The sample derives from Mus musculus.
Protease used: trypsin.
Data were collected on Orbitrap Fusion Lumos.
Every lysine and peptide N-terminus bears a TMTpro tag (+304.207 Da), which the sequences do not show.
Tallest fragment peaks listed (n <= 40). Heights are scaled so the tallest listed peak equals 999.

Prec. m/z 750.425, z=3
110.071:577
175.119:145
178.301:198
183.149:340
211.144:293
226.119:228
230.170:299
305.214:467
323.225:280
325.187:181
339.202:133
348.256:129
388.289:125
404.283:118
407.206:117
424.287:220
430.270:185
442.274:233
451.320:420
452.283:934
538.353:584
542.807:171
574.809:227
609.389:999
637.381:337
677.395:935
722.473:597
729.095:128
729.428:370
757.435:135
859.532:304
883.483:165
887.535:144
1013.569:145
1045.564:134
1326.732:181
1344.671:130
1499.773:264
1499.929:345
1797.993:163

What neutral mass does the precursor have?
Result 2248.253 Da; calc: (m/z − 1.00728) × 3.

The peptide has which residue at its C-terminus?
Lysine, i.e. K.

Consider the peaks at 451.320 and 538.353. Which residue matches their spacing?
Gap 87.033: serine (S), residue mass 87.032.

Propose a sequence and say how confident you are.
FPQPLNM[+15.9949]LEHLASK - 0.99

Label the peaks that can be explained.
609.39  y3
677.40  b3
452.28  b1
722.47  y4
538.35  y2
110.07  imm(H)
305.21  intact tag
451.32  y1
183.15  internal PL-CO
859.53  y5
211.14  internal PL
226.12  internal PQ
424.29  a1
430.27  y5++
325.19  internal PLN
1326.73  b9-CH4SO
1797.99  y13
887.54  b5
339.20  internal QPL
729.10  prec-CH4SO+++

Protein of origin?
Neutral alpha-glucosidase AB (Ganab, Q8BHN3), residues 446 to 459.

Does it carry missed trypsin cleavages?
Missed cleavages: none.